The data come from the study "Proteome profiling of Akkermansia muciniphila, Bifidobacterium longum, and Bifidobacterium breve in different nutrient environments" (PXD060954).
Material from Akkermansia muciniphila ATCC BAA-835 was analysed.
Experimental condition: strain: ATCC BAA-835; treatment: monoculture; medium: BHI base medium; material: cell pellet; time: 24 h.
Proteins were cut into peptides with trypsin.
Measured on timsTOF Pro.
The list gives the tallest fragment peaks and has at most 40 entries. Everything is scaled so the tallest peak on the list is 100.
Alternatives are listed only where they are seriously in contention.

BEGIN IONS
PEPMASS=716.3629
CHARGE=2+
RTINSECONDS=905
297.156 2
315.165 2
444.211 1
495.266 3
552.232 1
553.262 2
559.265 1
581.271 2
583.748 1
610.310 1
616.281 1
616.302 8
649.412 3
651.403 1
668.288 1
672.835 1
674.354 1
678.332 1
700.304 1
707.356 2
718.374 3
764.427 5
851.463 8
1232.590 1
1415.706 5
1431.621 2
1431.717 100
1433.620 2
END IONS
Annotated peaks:
| m/z | ion |
|---|---|
| 649.41 | y5 |
| 764.43 | y6 |
| 851.46 | y7 |
| 616.30 | y10(2+) |
| 315.17 | b3 |
| 444.21 | b4 |
| 581.27 | b5 |
| 668.29 | b6 |
| 297.16 | b3-H2O |
| 707.36 | precursor-H2O(2+) |
| 1431.72 | precursor |
Peptide: SLNEHSDFILTR (99%)
Formula: C62H98N18O21 | Calculated monoisotopic mass: 1430.7154 Da | Precursor error: -2.9 ppm | Bonds covered: 6 of 11 | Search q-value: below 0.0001 | Source protein: ErfK/YbiS/YcfS/YnhG family protein (Amuc_1696, B2UM70) | Protein positions: 82-93 | Organism: Akkermansia muciniphila